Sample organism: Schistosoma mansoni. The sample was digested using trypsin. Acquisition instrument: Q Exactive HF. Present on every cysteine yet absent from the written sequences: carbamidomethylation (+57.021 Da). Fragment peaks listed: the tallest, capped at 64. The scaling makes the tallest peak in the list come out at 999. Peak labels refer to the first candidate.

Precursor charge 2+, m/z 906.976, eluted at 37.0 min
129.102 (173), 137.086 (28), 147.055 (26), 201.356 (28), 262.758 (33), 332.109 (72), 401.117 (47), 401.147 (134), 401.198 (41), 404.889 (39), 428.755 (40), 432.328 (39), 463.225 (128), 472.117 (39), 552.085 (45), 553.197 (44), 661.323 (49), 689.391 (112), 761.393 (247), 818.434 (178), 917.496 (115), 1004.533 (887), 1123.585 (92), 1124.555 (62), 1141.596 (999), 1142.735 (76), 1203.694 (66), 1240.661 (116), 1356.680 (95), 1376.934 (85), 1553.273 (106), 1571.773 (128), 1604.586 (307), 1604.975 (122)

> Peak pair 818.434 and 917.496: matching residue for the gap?
The peaks are 99.062 apart, matching valine (V) with residue mass 99.068.

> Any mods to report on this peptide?
Negative.

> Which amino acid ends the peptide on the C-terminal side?
R = arginine.

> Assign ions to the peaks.
- y5, 463.225
- y7 +LI, 689.391
- y8 +E, 818.434
- y9 +V, 917.496
- y10 +S, 1004.533
- y11 +H, 1141.596
- y12 +V, 1240.661
- y15 +SED, 1571.773
- b10, 1124.555
- y11-H2O, 1123.585
- int SED, 332.109

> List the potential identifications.
LKSEDVHSVELIGGSSR
Reliability: firm

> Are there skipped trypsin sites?
The missed-cleavage count is 1, with no cut after K2.

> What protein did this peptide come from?
Heat shock protein 70 (Hsp70)-4, putative (C4QFX9), residues 332 to 348 (other genes whose proteins hold it: 1).

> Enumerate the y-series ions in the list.
y5, y7, y8, y9, y10, y11, y12 and y15.